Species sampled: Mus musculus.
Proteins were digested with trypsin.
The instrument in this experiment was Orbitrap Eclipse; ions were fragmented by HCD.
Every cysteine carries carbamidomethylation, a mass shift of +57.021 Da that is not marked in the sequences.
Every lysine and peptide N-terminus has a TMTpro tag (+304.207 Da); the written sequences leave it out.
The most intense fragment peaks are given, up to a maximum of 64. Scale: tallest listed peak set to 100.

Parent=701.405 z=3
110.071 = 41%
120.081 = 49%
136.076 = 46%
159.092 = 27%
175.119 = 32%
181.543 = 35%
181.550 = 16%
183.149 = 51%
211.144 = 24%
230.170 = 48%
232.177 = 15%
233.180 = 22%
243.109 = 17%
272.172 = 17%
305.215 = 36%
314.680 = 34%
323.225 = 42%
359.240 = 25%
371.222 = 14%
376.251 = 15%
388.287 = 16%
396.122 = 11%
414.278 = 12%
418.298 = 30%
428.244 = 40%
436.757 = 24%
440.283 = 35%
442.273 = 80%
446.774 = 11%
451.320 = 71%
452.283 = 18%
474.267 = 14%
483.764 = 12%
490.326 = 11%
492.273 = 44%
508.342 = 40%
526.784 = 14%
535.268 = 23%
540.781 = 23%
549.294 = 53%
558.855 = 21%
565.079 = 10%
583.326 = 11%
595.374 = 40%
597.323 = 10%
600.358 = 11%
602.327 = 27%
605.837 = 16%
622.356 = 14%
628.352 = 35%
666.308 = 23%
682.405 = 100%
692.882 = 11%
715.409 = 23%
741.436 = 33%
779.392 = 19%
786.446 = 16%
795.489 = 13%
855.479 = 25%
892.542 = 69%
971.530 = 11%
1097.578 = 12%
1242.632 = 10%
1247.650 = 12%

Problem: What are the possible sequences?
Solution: HWLNQNLPISSGK (99%)

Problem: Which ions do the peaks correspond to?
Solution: 682.405 [y4] | 442.273 [b1] | 451.320 [y1] | 892.542 [y6] | 549.294 [b6++] | 183.149 [LP-CO internal] | 492.273 [b5++] | 110.071 [imm H] | 595.374 [y3] | 428.244 [b4++] | 508.342 [y2] | 305.215 [intact tag] | 628.352 [b2] | 314.680 [b2++] | 741.436 [b3] | 159.092 [imm W] | 855.479 [b4] | 211.144 [LP internal] | 540.781 [b6-NH3++] | 243.109 [NQ internal] | 605.837 [b7++] | 371.222 [b3++] | 795.489 [y5] | 1097.578 [b6] | 414.278 [a1] | 483.764 [b5-NH3++] | 600.358 [a2] | 446.774 [y6++] | 597.323 [b7-NH3++]